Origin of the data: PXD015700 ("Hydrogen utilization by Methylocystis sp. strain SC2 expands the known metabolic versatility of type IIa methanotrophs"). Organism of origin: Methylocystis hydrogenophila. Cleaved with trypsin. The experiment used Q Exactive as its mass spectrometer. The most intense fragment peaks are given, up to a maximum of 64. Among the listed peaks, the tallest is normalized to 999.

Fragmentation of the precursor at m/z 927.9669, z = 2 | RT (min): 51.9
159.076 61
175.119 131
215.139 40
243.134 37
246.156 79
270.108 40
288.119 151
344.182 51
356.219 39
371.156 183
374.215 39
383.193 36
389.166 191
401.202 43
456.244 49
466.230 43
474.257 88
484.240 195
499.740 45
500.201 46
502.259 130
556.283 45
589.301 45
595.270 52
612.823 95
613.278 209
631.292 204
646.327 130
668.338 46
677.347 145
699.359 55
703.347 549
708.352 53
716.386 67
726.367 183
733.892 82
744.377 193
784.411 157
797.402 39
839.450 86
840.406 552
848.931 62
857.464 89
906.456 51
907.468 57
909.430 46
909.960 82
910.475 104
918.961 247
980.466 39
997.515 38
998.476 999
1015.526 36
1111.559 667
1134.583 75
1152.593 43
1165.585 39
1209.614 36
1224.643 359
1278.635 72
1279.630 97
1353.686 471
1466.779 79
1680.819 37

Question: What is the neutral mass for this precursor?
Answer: Applying (m/z − 1.00728) × 2 yields 1853.919 Da.

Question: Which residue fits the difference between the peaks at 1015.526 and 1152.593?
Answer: A difference of 137.067 is observed; it matches histidine (H), residue mass 137.059.

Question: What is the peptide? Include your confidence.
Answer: TGETIELLASHGGSGAQAR
Estimated probability: 0.99

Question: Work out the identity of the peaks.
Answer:
ion	m/z
y1	175.119
y2	246.156
y3	374.215
y6	589.301
y7	646.327
y8	703.347
y9	840.406
y11	998.476
y11^2+	499.740
y12	1111.559
y12^2+	556.283
y13	1224.643
y13^2+	612.823
y15	1466.779
y15^2+	733.892
y16^2+	784.411
y17^2+	848.931
b2	159.076
b3	288.119
b4	389.166
b6	631.292
b7	744.377
b8	857.464
b10	1015.526
b11	1152.593
b12	1209.614
b18	1680.819
y10-18	909.430
y11-18	980.466
b3-18	270.108
b4-18	371.156
b5-18	484.240
b6-18	613.278
b7-18	726.367
b8-18	839.450
b10-18	997.515
b11-18	1134.583
b14-18^2+	668.338
a7	716.386
prec-18^2+	918.961
internal TI	215.139
internal IE	243.134
internal ETI	344.182
internal IEL	356.219
internal GETI	401.202

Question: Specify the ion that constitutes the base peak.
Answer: At m/z 998.476: y11, corresponding to the last 11 residues (ASHGGSGAQAR), charge 1+.

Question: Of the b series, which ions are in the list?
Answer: b2, b3, b4, b6, b7, b8, b10, b11, b12 and b18.

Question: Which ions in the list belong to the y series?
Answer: y1, y2, y3, y6, y7, y8, y9, y11, y12, y13, y15, y16 and y17.

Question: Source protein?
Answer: Sulfate ABC transporter substrate-binding protein (F7D13_13500, A0ABX6EKU1, Methylocystis rosea), residues 61 to 79 (not unique: other genes encoding it, 1).